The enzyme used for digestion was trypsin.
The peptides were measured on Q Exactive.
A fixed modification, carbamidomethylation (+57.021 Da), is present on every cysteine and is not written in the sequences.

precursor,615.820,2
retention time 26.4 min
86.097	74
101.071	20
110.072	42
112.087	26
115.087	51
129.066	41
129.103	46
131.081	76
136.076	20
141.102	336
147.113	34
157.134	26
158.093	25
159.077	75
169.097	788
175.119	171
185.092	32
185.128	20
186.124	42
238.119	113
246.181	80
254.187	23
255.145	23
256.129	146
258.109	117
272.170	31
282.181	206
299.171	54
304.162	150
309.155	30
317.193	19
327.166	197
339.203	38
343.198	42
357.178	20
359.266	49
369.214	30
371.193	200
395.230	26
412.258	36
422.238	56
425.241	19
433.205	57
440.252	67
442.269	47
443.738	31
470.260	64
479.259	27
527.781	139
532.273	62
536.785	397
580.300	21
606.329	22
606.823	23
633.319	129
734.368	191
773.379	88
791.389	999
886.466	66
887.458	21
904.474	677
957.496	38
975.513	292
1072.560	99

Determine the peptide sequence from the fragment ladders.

The precursor sits at m/z 615.820 with charge 2+, so the neutral mass is 1229.625 Da.

y series from the C-terminal end, starting value H2O + H+ (19.018):
y1 175.119: +156.101 = R
y2 304.162: +129.043 = E
y3 433.205: +129.043 = E
y4 532.273: +99.068 = V
y5 633.319: +101.046 = T
y6 734.368: +101.049 = T
y7 791.389: +57.021 = G
y8 904.474: +113.085 = L/I
y9 975.513: +71.039 = A
y10 1072.560: +97.047 = P
Difference between MH+ and the last y ion: 158.07 = perhaps A + S, or G + T (order unknown)

Starting from a proton (1.007), the b series reads from the N-terminus:
b2 159.077: +158.070 = perhaps A + S, or G + T (order unknown)
b3 256.129: +97.052 = P
b4 327.166: +71.037 = A
b5 440.252: +113.086 = L/I

These singly charged ions give only part of the sequence: [158.070 Da]PALGTTVEER. Mass does not tell L from I, so L stands for either.

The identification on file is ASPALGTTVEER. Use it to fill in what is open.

AS accounts for the 158.070 gap (calc. 158.069).
Total: 1229.625 Da calculated, 1229.625 Da from the precursor.

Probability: 0.99
Identified fragments:
86.097,immonium L/I
112.087,immonium R-NH3
131.081,a2
141.102,int. PA-CO
157.134,int. AL-CO
158.093,y1-NH3
159.077,b2
169.097,int. PA
175.119,y1
185.092,int. SP
185.128,int. AL
238.119,b3-H2O
256.129,b3
282.181,int. PAL
299.171,a4
304.162,y2
309.155,b4-H2O
327.166,b4
339.203,int. PALG
343.198,int. ALGT
369.214,int. SPAL
412.258,a5
422.238,b5-H2O
433.205,y3
440.252,b5
443.738,y8-H2O++
479.259,b6-H2O
527.781,y10-H2O++
532.273,y4
536.785,y10++
580.300,y11++
633.319,y5
734.368,y6
773.379,y7-H2O
791.389,y7
886.466,y8-H2O
904.474,y8
957.496,y9-H2O
975.513,y9
1072.560,y10